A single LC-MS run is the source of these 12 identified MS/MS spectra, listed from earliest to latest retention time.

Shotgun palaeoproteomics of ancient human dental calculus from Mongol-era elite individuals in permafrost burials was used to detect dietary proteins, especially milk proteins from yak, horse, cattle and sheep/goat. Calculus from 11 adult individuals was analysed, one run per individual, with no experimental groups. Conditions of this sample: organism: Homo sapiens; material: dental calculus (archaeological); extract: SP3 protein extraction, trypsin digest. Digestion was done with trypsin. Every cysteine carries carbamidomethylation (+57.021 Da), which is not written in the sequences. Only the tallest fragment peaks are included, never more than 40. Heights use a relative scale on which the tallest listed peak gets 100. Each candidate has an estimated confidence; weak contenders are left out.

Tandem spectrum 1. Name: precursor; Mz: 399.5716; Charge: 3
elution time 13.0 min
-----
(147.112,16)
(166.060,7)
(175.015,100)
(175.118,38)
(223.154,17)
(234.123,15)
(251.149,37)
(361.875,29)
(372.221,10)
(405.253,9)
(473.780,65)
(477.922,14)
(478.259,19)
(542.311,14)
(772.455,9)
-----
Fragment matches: y1 at 147.112; y4 at 372.221; y8^2 at 405.253; y9^2 at 473.780; y10^2 at 542.311; y10^3 at 361.875; b2 at 251.149; a2 at 223.154
Likeliest peptide: LHHLRPAPGAK (99%)

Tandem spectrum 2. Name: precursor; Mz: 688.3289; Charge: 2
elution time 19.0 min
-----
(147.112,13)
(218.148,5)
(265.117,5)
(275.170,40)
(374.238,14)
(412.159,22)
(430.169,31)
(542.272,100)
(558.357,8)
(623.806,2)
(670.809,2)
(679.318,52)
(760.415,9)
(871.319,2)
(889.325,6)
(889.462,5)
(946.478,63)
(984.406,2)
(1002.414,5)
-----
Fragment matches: y1 at 147.112; y2 at 218.148; y3 at 275.170; y4 at 374.238; y6 at 558.357; y8 at 760.415; y9 at 889.462; y10 at 946.478; y11^2 at 542.272; y12^2 at 623.806; b3 at 430.169; b8 at 889.325; b9 at 1002.414; b3-18 at 412.159; b8-18 at 871.319; b9-18 at 984.406; a2 at 265.117; precursor-18^2 at 679.318
Likeliest peptide: EYHGESDALVGAK (99%)

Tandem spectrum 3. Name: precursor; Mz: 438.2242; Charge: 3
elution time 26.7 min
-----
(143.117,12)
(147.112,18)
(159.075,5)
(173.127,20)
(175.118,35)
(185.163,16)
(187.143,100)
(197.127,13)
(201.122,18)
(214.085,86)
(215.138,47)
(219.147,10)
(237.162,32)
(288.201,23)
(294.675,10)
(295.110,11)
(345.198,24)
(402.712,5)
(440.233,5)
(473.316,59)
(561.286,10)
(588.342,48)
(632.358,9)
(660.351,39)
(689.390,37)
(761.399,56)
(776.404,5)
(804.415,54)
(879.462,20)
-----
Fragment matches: y1 at 175.118; y2 at 288.201; y4 at 473.316; y4^2 at 237.162; y5 at 588.342; y5^2 at 294.675; y6 at 689.390; y6^2 at 345.198; y7 at 804.415; y7^2 at 402.712; b2 at 295.110; int TL-28 at 187.143; int TL-18 at 197.127; int TL at 215.138
Likeliest peptide: FM(+15.99)TLDTDGKIR (99%)

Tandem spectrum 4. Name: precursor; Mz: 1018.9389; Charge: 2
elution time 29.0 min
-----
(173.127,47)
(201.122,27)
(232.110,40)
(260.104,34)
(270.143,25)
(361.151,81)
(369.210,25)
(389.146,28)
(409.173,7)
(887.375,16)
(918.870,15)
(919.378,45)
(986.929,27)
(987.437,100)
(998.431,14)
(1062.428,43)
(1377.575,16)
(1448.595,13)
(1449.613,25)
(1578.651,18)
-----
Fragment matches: y3 at 409.173; y8 at 1062.428; y11 at 1377.575; y12 at 1448.595; y15^2 at 918.870; b2 at 201.122; b3 at 361.151; y8-64 at 998.431; a2 at 173.127; precursor-64^2 at 986.929; int CVE at 389.146
Likeliest peptide: TVCVEASEVHQMEQM(+15.99)DK (85%); alternatively TVCVEASEVHQM(+15.99)EQMDK (5%)

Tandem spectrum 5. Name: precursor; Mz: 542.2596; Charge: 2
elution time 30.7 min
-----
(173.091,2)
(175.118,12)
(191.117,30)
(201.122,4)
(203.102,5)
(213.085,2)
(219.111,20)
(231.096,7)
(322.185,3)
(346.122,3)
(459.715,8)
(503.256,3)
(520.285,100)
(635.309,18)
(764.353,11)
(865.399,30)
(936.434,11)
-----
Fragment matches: y1 at 175.118; y2 at 322.185; y4 at 520.285; y5 at 635.309; y6 at 764.353; y7 at 865.399; y8 at 936.434; b2 at 219.111; y4-17 at 503.256; y8-18^2 at 459.715; a2 at 191.117; int AT at 173.091; int TE-28 at 203.102; int DP at 213.085; int TE at 231.096; int TED at 346.122
Likeliest peptide: FATEDPTFR (99%)

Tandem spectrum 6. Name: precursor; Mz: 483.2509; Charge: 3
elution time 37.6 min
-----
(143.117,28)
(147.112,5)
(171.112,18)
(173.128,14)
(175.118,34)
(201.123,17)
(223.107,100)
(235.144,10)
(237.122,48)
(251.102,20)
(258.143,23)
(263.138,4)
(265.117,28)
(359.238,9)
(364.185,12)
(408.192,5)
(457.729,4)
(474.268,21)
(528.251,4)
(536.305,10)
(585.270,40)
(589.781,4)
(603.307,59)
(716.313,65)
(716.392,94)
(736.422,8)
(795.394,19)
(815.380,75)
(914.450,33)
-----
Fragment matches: y1 at 175.118; y4 at 528.251; y5 at 585.270; y6 at 716.313; y7 at 815.380; y7^2 at 408.192; y8 at 914.450; y8^2 at 457.729; y10^2 at 589.781; b2 at 171.112; a2 at 143.117; int GVT at 258.143; int VTY at 364.185
Likeliest peptide: LGVTYVVMGHSER (99%)

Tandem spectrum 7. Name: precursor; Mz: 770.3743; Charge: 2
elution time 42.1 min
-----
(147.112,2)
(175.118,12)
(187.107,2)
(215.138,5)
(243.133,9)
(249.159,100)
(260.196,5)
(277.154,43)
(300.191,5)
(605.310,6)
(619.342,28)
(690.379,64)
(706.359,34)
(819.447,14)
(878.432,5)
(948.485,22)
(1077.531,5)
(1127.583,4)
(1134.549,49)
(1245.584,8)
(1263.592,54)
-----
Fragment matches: y1 at 147.112; y2 at 260.196; y5 at 605.310; y6 at 706.359; y7 at 819.447; y8 at 948.485; y9 at 1077.531; y10 at 1134.549; y11 at 1263.592; b2 at 277.154; y11-18 at 1245.584; a2 at 249.159; int IT at 215.138; int LE at 243.133
Likeliest peptide: YLEGEEITTDELK (99%)

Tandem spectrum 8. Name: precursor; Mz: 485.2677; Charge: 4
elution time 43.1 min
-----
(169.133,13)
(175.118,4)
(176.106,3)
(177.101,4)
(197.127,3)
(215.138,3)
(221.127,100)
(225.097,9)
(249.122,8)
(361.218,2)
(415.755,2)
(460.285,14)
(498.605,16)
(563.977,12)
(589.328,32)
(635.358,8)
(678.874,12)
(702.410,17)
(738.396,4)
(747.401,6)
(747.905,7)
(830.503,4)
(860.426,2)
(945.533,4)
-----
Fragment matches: y1 at 175.118; y3 at 361.218; y4 at 460.285; y5 at 589.328; y6 at 702.410; y7 at 830.503; y7^2 at 415.755; y8 at 945.533; y11^2 at 635.358; y12^2 at 678.874; y13^2 at 747.401; y13^3 at 498.605; y15^3 at 563.977; b2 at 249.122; y13-18^2 at 738.396; a2 at 221.127; int PV-28 at 169.133; int PV at 197.127; int HS at 225.097; y13^2 iso1 at 747.905
Likeliest peptide: TFPVHSPNIDKIEVVSR (99%)

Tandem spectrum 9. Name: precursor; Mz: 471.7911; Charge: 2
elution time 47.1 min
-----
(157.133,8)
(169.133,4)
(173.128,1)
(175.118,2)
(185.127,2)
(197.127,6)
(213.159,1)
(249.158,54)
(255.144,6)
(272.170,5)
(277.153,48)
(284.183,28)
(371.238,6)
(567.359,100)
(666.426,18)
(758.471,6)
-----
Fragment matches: y1 at 175.118; y2 at 272.170; y3 at 371.238; y5 at 567.359; y5^2 at 284.183; y6 at 666.426; b2 at 277.153; y2-17 at 255.144; a2 at 249.158; int VP-28 at 169.133; int VP at 197.127
Likeliest peptide: LYVPVVPR (99%)

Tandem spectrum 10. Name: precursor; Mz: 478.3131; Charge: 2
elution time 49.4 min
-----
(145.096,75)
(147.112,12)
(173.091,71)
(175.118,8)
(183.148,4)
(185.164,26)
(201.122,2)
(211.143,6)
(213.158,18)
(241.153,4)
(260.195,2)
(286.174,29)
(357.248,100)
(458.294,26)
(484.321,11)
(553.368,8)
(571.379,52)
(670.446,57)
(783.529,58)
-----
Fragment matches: y1 at 147.112; y2 at 260.195; y3 at 357.248; y4 at 458.294; y5 at 571.379; y6 at 670.446; y7 at 783.529; b2 at 173.091; b3 at 286.174; y5-18 at 553.368; a2 at 145.096; int PL-28 at 183.148; int LV-28 at 185.164; int PL at 211.143; int LV at 213.158
Likeliest peptide: TALVLTPLK (99%)

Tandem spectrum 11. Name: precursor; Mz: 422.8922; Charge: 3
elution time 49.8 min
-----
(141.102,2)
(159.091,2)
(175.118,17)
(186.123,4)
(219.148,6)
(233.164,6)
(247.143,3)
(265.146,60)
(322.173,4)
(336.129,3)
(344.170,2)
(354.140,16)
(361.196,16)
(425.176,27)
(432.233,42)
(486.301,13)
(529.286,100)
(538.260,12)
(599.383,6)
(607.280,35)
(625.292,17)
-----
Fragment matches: y1 at 175.118; y2 at 361.196; y3 at 432.233; y4 at 529.286; y4^2 at 265.146; b3 at 354.140; b4 at 425.176; b5 at 538.260; b6 at 625.292; y2-17 at 344.170; b3-18 at 336.129; b6-18 at 607.280; W immonium at 159.091
Likeliest peptide: DTHALSLPAWR (99%)

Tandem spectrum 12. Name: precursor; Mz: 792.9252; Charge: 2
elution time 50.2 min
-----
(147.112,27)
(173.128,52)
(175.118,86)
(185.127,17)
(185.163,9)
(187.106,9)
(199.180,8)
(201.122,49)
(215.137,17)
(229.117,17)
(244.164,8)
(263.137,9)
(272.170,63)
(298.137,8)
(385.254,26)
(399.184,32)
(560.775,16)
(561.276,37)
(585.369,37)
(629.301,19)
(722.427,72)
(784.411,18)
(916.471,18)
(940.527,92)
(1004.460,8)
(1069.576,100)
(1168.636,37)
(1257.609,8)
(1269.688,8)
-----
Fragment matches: y1 at 175.118; y2 at 272.170; y3 at 385.254; y5 at 585.369; y6 at 722.427; y8 at 940.527; y9 at 1069.576; y10 at 1168.636; y11 at 1269.688; b2 at 187.106; b3-18 at 298.137; b4-18 at 399.184; precursor-17^2 at 784.411; int TV-28 at 173.128; int TV at 201.122; int VE at 229.117
Likeliest peptide: VSETVEFAHSILPR (99%)